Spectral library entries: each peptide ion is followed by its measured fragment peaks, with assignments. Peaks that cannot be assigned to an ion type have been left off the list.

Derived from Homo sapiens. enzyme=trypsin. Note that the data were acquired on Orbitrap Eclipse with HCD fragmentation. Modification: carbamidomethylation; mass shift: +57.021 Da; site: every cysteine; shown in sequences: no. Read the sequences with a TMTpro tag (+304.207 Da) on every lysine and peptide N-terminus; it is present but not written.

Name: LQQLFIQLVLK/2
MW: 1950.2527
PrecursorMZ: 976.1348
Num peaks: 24
120.081 27 imm. F
242.150 18 internal-QL
257.124 10 internal-QQ
305.215 39 tag ion
341.217 9 internal-QLV
370.209 10 internal-QQL
389.218 15 internal-QLF
390.304 27 a1
418.299 73 b1
451.320 61 y1
546.357 58 b2
564.405 47 y2
646.420 16 a3
663.473 29 y3
674.416 100 b3
759.505 22 a4
776.557 12 y4
787.500 86 b4
906.573 16 a5
917.541 9 b5-17
934.570 78 b5
1047.651 35 b6
1175.710 32 b7
1288.791 12 b8
Probability: 99%

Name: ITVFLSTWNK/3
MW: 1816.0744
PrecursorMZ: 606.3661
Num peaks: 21
120.080 57 imm. F
159.091 56 imm. W
305.214 17 tag ion
367.711 6 y3-17^2
390.304 10 a1
418.298 28 b1
451.320 36 y1
501.336 13 b2-18
519.346 52 b2
548.337 9 y2-17
565.363 64 y2
590.419 11 a3
600.404 20 b3-18
618.414 100 b3
734.416 4 y3-17
737.488 12 a4
751.442 13 y3
765.483 84 b4
878.567 15 b5
947.587 9 b6-18
1048.635 5 b7-18
Probability: 99%